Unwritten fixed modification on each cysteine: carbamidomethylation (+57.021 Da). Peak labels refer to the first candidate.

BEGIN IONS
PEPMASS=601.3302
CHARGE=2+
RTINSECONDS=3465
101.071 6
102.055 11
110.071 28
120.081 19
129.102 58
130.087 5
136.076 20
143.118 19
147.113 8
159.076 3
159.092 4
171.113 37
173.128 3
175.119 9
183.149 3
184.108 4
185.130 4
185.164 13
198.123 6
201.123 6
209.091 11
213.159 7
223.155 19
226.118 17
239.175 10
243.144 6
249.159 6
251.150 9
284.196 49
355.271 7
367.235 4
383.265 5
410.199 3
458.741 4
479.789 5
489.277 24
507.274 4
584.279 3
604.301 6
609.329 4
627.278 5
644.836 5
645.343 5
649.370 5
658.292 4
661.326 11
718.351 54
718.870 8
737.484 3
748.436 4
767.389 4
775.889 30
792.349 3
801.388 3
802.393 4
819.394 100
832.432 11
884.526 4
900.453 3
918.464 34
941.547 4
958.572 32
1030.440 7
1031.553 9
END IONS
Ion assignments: 175.12 y1; 489.28 y5; 604.30 y6; 661.33 y7; 718.35 y8; 819.39 y9; 410.20 y9 2+; 918.46 y10; 1031.55 y11; 171.11 b2; 284.20 b3; 383.27 b4; 801.39 y9-H2O; 900.45 y10-H2O; 507.27 y11-H2O 2+; 143.12 a2; 355.27 a4; 159.08 int TG; 173.13 int VT-CO; 185.13 int AL; 185.16 int LV-CO; 201.12 int VT; 213.16 int LV
Candidate: VALVTGGDSGIGR (98%)
PTMs: none
Elemental formula: C50H88N16O18
Bonds covered: 8 of 12
Neutral mass: 1200.646 Da
Residues the ladder does not order: V1-A2, S9-G12

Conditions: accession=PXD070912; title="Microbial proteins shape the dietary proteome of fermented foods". Conditions of this sample: material: tempeh; extract: SDS lysate, S-Trap tryptic peptides. Proteins were digested with trypsin. Measured on Orbitrap Exploris 480 (HCD).